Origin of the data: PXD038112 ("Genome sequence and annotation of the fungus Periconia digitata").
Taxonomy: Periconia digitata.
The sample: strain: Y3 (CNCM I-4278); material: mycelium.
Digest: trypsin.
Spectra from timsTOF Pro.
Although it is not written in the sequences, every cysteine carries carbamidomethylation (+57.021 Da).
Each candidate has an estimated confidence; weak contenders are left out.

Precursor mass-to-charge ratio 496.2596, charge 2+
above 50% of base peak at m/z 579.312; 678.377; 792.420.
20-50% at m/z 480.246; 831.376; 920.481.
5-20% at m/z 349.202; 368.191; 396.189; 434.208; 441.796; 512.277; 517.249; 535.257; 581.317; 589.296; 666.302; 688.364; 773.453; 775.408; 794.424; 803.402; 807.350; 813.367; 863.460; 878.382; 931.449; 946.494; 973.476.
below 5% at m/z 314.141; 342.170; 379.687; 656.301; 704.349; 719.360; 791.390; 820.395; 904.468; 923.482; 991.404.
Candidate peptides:
  AGANVVMTTK | 0.99
Mods: none; Explained intensity: 62%; Backbone bonds with an ion: 7 of 9; Protein match: T-complex protein 1 subunit alpha (PDIGIT_LOCUS1737, A0A9W4XKS5); Organism: Periconia digitata; Neutral mass: 990.505 Da
What each peak is:
314.141,b4+
349.202,y3+
396.189,b5-NH3+
480.246,y4+
512.277,b6+
579.312,y5+
678.377,y6+
775.408,y7-NH3+
792.420,y7+
863.460,y8+
920.481,y9+